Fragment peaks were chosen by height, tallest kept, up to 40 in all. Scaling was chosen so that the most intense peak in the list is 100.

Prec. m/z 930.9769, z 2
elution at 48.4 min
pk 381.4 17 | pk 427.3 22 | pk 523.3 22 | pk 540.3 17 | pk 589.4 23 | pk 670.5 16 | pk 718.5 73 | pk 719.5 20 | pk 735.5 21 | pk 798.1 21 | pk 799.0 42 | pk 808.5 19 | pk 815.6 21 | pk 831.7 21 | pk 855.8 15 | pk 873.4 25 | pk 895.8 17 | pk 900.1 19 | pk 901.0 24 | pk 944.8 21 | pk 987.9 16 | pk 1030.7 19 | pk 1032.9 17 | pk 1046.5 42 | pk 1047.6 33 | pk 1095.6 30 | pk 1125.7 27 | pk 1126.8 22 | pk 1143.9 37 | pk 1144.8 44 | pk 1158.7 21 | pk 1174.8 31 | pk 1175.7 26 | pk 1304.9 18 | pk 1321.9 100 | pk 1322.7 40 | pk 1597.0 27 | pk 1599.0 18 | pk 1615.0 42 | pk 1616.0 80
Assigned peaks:
427.3,b5+
523.3,b6-NH3+
540.3,b6+
670.5,b7-NH3+
718.5,y7+
719.5,y7+ isotope
815.6,b9+
831.7,y8+
1030.7,b12+
1046.5,y11+
1047.6,y11+ isotope
1125.7,b13-H2O+
1143.9,b13+
1174.8,y13+
1175.7,y13+ isotope
1304.9,y14-NH3+
1321.9,y14+
1597.0,b18-H2O+
1615.0,b18+
Rank 1: LGNAAIFGAGASIGSDIVNN, fairly confident
Elemental formula: C80H129N23O28
Monoisotopic mass: 1859.9377 Da
Share of listed intensity explained: 53%
Cleavages seen: 7 of 19
From protein: [PSI+] inducibility protein 3 (PIN3, Q06449)
Protein positions: 194-213
Cleavage: one end was not made by the enzyme

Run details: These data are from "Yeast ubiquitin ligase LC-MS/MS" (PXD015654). Taxonomy: Saccharomyces cerevisiae. The peptides result from digestion with trypsin. The instrument was LTQ Orbitrap Velos, and the fragmentation method was CID. The fragment scans are low resolution (about ±0.5 m/z).